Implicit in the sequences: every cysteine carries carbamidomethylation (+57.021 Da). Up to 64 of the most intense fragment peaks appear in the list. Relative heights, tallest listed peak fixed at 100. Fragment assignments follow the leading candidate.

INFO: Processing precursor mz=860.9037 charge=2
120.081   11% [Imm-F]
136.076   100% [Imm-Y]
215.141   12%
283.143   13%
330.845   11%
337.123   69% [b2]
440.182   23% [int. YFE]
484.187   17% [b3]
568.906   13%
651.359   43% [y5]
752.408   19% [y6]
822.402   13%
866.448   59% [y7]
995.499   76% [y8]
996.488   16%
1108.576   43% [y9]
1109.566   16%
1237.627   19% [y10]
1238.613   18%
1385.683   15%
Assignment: [Acetyl]-MYFEIENTPEHIR
Probability: 99%
Elemental formula: C77H113N19O24S
Precursor mass error: +0.1 ppm
Matched intensity: 79%
Bonds covered: 7 of 12
Protein match: Protein abnormal spindle (LOC113492036, A0A7E5VA12)
Position in protein: 1-13

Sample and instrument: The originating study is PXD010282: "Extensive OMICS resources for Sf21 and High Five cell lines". The study covers Spodoptera frugiperda and Trichoplusia ni. Digestion protease: trypsin. The software merged each recognised isotope cluster into one peak at charge 1.